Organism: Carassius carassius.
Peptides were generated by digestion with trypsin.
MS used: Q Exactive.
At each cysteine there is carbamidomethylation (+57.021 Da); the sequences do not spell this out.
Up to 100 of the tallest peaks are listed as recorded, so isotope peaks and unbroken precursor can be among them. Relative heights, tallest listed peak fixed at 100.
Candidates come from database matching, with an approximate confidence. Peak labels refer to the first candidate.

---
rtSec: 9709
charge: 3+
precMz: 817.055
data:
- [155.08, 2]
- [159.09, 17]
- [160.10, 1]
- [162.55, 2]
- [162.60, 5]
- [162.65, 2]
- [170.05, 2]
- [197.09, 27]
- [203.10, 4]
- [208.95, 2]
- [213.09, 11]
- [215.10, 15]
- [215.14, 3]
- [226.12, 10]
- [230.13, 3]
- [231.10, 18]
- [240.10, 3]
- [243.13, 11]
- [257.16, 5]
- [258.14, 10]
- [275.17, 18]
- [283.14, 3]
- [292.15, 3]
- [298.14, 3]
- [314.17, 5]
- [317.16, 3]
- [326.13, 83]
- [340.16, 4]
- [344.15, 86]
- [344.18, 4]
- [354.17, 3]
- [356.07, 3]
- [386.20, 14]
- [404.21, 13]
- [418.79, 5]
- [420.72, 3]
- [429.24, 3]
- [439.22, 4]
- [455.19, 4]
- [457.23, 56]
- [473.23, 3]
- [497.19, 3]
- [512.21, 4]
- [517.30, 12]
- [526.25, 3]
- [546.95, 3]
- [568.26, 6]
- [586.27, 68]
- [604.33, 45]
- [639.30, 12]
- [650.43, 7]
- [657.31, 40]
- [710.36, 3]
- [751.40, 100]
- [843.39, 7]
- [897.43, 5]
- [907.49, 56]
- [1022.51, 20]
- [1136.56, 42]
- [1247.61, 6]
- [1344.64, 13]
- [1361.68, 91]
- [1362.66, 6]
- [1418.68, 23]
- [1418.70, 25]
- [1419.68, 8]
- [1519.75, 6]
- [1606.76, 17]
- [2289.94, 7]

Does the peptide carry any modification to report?
Yes - acetylation on the N-terminus.

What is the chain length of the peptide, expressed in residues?
Residue count: 22.

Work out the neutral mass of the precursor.
Neutral mass = 3 × (m/z − 1.00728) = 2448.143 Da.

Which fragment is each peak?
y2 +QK = 275.17 | y3 +E = 404.21 | y4 +L = 517.30 | y5 +S = 604.33 | y6 +F = 751.40 | y8 +GV = 907.49 | y9 +D = 1022.51 | y10 +N = 1136.56 | y12 +PQ = 1361.68 | y13 +G = 1418.68 | y14 +T = 1519.75 | y15 +S = 1606.76 | b2 +(ac)-AT = 215.10 | b3 +E = 344.15 | b4 +I = 457.23 | b5 +E = 586.27 | b6 +A = 657.31 | b7 +W = 843.39 | y2-H2O = 257.16 | y2-NH3 = 258.14 | y3-H2O = 386.20 | y12-NH3 = 1344.64 | b2-H2O = 197.09 | b3-H2O = 326.13 | b4-H2O = 439.22 | b5-H2O = 568.26 | b6-H2O = 639.30 | a4 = 429.24 | GP internal = 155.08 | TE-CO internal = 203.10 | TE-H2O internal = 213.09 | EI-CO internal = 215.14 | PQ internal = 226.12 | TE internal = 231.10 | EI internal = 243.13 | GPQ internal = 283.14 | IEA internal = 314.17 | PQN internal = 340.16 | TEI internal = 344.18 | PQND internal = 455.19 | PQNDG internal = 512.21 | immonium W = 159.09 | immonium W isotope = 160.10 | y13 isotope = 1419.68

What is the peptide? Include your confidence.
  (ac)-ATEIEAWSTGPQNDGVFSLEQK | 99%

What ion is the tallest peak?
The peak at m/z 751.40 is y6: the last 6 residues (FSLEQK), charge 1+.

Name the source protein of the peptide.
Programmed cell death protein 4 (LOC113108111, A0A6P6PZU6, Carassius auratus), residues 2 to 23 (shared; other genes: 1).